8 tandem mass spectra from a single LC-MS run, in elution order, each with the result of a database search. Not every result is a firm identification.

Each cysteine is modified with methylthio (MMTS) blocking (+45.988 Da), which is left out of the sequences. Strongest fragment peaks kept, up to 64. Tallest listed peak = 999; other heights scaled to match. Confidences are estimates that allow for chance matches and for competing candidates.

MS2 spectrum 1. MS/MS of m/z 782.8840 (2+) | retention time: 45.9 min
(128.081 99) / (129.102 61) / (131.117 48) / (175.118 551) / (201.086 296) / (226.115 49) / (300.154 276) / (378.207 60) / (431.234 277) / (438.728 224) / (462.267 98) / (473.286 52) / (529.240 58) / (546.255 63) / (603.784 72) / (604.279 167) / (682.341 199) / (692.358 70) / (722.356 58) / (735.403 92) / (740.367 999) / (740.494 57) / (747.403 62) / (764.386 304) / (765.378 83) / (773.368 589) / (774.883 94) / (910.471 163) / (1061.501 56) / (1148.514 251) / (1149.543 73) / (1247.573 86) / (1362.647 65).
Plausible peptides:
1) AEVVSSDERESSLR with an M+1 precursor (prob. 0.90)
Monoisotopic mass: 1562.7536 Da
Interpreted peaks:
175.118 → y1
201.086 → b2
300.154 → b3
438.728 → y7(2+)
462.267 → y4
682.341 → y12(2+)
747.403 → y6
773.368 → p-18(2+)
1148.514 → y10-17
1247.573 → y11-17

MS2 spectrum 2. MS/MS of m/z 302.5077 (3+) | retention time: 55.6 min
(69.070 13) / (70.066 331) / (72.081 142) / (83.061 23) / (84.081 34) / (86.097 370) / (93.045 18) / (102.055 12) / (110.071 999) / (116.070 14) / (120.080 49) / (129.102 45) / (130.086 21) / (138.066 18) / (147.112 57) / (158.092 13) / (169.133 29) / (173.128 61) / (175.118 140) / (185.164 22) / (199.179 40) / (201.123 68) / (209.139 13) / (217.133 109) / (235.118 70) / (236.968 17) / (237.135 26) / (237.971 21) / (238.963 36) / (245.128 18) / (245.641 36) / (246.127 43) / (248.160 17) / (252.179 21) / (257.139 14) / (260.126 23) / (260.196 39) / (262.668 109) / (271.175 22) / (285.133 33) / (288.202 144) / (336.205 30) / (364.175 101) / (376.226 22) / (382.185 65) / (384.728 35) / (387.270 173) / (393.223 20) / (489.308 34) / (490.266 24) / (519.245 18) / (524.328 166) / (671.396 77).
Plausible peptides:
1) HPFHVLR (prob. 0.99)
Monoisotopic mass: 904.5032 Da
Interpreted peaks:
70.066 → imm P
72.081 → imm V
86.097 → imm L/I
110.071 → imm H
120.080 → imm F
158.092 → y1-17
175.118 → y1
209.139 → int HV-28
217.133 → int PF-28
235.118 → b2
237.135 → int HV
245.128 → int PF
257.139 → int FH-28
260.126 → b4(2+)
262.668 → y4(2+)
271.175 → y2-17
285.133 → int FH
288.202 → y2
336.205 → y5(2+)
364.175 → b3-18
382.185 → b3
384.728 → y6(2+)
387.270 → y3
519.245 → b4
524.328 → y4
671.396 → y5

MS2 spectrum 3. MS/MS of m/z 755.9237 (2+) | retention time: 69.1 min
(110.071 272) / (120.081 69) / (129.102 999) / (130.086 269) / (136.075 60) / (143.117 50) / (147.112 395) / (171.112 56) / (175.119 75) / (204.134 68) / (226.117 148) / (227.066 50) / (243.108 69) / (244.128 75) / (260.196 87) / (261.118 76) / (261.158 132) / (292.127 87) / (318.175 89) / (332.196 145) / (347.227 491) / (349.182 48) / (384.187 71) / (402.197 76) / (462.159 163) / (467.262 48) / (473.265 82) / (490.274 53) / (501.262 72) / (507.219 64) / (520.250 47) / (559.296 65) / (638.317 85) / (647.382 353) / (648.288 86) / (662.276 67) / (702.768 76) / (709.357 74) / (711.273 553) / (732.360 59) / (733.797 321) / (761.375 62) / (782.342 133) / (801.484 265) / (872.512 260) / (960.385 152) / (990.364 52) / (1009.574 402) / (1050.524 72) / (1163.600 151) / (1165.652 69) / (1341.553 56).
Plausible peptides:
1) TDKGVHAGGNLISLK with an M+1 precursor (prob. 0.99)
Monoisotopic mass: 1508.8311 Da
Interpreted peaks:
110.071 → imm H
129.102 → y1-18
130.086 → y1-17
147.112 → y1
244.128 → int DK
260.196 → y2
347.227 → y3
384.187 → b4-18
402.197 → b4
501.262 → b5
638.317 → b6
647.382 → y13(2+)
709.357 → b7
801.484 → y8
872.512 → y9
1009.574 → y10
1050.524 → b11
1163.600 → b12
1165.652 → y12

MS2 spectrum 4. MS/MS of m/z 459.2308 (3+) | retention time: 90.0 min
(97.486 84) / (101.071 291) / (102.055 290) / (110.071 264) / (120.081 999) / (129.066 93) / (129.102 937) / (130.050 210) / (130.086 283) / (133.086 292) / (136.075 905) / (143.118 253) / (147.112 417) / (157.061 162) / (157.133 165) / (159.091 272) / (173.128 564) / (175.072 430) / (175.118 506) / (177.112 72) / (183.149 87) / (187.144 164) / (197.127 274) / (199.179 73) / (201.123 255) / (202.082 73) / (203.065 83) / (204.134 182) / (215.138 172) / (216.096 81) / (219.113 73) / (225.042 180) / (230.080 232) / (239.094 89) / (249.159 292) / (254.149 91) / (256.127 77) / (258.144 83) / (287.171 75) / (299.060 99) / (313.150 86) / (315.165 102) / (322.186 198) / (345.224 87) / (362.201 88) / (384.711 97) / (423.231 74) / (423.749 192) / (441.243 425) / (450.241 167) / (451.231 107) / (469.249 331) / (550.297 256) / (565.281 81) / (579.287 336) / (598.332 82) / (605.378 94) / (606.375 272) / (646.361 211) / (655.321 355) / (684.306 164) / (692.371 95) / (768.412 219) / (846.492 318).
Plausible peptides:
1) DSQYLLWHQGK with an M+1 precursor (prob. 0.99)
Monoisotopic mass: 1373.6728 Da
Interpreted peaks:
101.071 → imm Q
110.071 → imm H
129.102 → y1-18
130.086 → y1-17
136.075 → imm Y
147.112 → y1
159.091 → imm W
175.072 → a2
203.065 → b2
204.134 → y2
315.165 → y3-17
384.711 → y6(2+)
469.249 → y4
655.321 → y5
768.412 → y6

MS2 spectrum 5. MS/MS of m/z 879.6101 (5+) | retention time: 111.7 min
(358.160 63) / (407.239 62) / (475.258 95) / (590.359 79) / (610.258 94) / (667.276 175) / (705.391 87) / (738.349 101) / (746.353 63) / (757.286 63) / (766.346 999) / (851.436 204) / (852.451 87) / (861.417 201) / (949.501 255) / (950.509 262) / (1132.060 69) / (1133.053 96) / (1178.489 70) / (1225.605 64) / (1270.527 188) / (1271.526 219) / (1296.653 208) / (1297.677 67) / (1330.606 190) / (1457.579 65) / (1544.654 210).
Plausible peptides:
1) STNQSNENDQSSLSQHNEKPGSAQFEHIAEFPFDSTVKR with an M+3 precursor (prob. 0.30)
2) STN[+0.9840]QSNENDQSSLSQHNEKPGSAQFEHIAEFPFDSTVKR with an M+2 precursor (prob. 0.05)
3) STNQSNENDQSSLSQHN[+0.9840]EKPGSAQFEHIAEFPFDSTVKR with an M+2 precursor (prob. 0.05)
4) STNQSNEN[+0.9840]DQSSLSQHNEKPGSAQFEHIAEFPFDSTVKR with an M+2 precursor (prob. 0.05)
5) another sequence or form (prob. 0.55)
Interpreted peaks (top candidate):
475.258 → y8(2+)
590.359 → y5
705.391 → y6
852.451 → y7
949.501 → y8
950.509 → y8+i
1132.060 → y20(2+)
1225.605 → y10
1296.653 → y11
1330.606 → b36(3+)

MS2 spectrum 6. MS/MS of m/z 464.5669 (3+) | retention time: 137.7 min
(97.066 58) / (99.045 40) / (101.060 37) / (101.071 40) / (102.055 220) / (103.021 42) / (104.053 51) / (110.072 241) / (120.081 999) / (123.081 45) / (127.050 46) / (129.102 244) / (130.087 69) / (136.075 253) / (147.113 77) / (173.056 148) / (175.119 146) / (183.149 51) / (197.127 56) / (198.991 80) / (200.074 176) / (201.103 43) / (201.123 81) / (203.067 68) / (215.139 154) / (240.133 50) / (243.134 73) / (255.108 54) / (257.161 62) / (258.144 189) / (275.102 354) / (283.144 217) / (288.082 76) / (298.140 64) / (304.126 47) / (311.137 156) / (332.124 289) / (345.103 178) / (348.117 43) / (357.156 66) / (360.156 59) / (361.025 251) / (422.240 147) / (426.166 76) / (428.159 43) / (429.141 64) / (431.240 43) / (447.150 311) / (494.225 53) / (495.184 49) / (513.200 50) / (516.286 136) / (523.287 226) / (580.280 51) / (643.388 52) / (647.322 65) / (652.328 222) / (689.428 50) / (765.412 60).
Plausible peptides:
1) FYDSILETFQK with an M+1 precursor (prob. 0.99)
Monoisotopic mass: 1389.6816 Da
Interpreted peaks:
101.071 → imm Q
102.055 → imm E
120.081 → imm F
129.102 → y1-18
130.087 → y1-17
136.075 → imm Y
147.113 → y1
257.161 → y2-18
258.144 → y2-17
283.144 → a2
311.137 → b2
422.240 → y3
426.166 → b3
431.240 → y7-17(2+)
495.184 → b4-18
513.200 → b4
523.287 → y4
652.328 → y5
765.412 → y6

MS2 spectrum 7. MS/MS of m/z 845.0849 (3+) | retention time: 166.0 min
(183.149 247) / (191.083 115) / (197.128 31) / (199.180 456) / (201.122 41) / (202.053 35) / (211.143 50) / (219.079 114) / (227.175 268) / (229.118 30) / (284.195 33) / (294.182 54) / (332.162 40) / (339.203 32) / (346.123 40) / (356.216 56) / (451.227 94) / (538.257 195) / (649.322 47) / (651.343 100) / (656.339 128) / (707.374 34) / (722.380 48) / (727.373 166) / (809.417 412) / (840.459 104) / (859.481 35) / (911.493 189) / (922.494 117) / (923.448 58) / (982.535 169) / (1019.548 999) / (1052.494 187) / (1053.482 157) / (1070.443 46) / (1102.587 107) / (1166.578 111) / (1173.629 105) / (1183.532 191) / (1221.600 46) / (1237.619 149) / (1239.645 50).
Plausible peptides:
1) LIEFGFTDEMIAM[+15.9949]PISALSGGW[+3.9949]K (prob. 0.85)
2) another sequence or form (prob. 0.15)
Monoisotopic mass: 2532.2280 Da
Interpreted peaks:
183.149 → int PI-28
191.083 → int AM[+15.9949]-28
199.180 → a2
201.122 → int IS
211.143 → int PI
219.079 → int AM[+15.9949]
227.175 → b2
332.162 → int IAM[+15.9949]
346.123 → int TDE
356.216 → b3
451.227 → y4
538.257 → y5
651.343 → y6
707.374 → b6
722.380 → y7
809.417 → y8
922.494 → y9
923.448 → b8
1019.548 → y10
1052.494 → b9
1102.587 → y11-64
1166.578 → y11
1183.532 → b10
1237.619 → y12

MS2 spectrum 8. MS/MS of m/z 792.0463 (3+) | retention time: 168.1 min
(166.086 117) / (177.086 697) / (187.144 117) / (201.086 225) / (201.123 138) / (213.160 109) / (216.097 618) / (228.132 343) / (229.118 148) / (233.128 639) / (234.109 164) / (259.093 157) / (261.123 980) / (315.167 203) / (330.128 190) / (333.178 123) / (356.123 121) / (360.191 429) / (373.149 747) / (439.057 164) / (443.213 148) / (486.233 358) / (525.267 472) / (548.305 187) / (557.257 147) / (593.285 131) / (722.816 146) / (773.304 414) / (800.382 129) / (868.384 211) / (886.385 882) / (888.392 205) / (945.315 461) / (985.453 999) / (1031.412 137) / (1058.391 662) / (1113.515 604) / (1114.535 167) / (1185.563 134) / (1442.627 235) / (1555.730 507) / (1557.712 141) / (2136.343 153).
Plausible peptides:
1) MMANHSTIVQAEELWADIVGSA with an M+1 precursor (prob. 0.90)
Monoisotopic mass: 2372.1141 Da
Interpreted peaks:
177.086 → y2
201.086 → int AE
201.123 → int DI-28
213.160 → int IV
216.097 → y3-18
228.132 → int VQ
229.118 → int DI
234.109 → y3
259.093 → int EE
315.167 → y4-18
330.128 → int AEE
333.178 → y4
373.149 → int WAD
443.213 → int AEEL
486.233 → int LWAD
557.257 → b10(2+)
773.304 → b7
800.382 → y8-18
868.384 → b8-18
886.385 → b8
985.453 → b9
1113.515 → b10
1442.627 → b13
1555.730 → b14

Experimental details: The analysed material came from Saccharomyces cerevisiae. Yeast grown in YPD to mid-log phase and lysed by cryogrinding with NEM. Lysate was native or urea-denatured, then pulled down with OtUBD or control resin and eluted with glycine pH 2.5. Proteins were MMTS-alkylated, trypsin-digested and analysed by LC-MS/MS on a Q Exactive. Sample conditions: material: whole cell lysate, affinity pulldown eluate; medium: YPD; time: mid-exponential phase. Protein cleavage by trypsin. Instrument | Q Exactive.